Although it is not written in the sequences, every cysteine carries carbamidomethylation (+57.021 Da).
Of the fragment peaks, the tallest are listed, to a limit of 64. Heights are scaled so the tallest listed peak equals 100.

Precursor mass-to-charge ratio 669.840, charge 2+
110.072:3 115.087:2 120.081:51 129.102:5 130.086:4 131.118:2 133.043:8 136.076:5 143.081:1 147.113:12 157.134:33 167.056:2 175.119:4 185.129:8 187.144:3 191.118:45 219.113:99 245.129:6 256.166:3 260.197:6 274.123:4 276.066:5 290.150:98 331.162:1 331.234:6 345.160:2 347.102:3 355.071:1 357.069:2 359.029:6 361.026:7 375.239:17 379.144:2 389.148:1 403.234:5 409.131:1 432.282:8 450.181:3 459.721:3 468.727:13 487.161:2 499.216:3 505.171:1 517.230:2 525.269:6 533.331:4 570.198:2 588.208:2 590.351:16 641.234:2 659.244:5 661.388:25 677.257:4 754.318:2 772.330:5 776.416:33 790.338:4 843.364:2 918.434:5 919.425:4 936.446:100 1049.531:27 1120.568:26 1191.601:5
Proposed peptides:
- FAAICDAGTTAIK | confident
PTMs: only the fixed ones
Chemical formula: C58H95N15O19S
Theoretical neutral mass: 1337.6649 Da
Explained intensity: 89%
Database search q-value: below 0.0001
Protein's organism: Cupriavidus necator
Identified fragments:
y1 +K: 147.11
y2 +I: 260.20
y3 +A: 331.23
y4 +T: 432.28
y5 +T: 533.33
y6 +G: 590.35
y7 +A: 661.39
y8 +D: 776.42
y9 +C: 936.45
y9^2: 468.73
y10 +I: 1049.53
y10^2: 525.27
y11 +A: 1120.57
y12 +A: 1191.60
b2 +FA: 219.11
b3 +A: 290.15
b4 +I: 403.23
y1-H2O: 129.10
y1-NH3: 130.09
y9-H2O: 918.43
y9-NH3: 919.43
y9-H2O^2: 459.72
a2: 191.12
a4: 375.24
internal-AA-CO: 115.09
internal-AA: 143.08
internal-AI-CO: 157.13
internal-AI: 185.13
internal-AAI: 256.17
internal-IC: 274.12
internal-CD: 276.07
internal-AGTT: 331.16
internal-AIC: 345.16
internal-CDA: 347.10
internal-ICD: 389.15
F immonium: 120.08
C(cam) immonium: 133.04

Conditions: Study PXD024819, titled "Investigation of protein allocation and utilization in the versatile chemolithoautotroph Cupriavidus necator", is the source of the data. Species sampled: Cupriavidus necator H16. The sample was digested using trypsin. Fragment spectra were generated by HCD and measured on Q Exactive HF.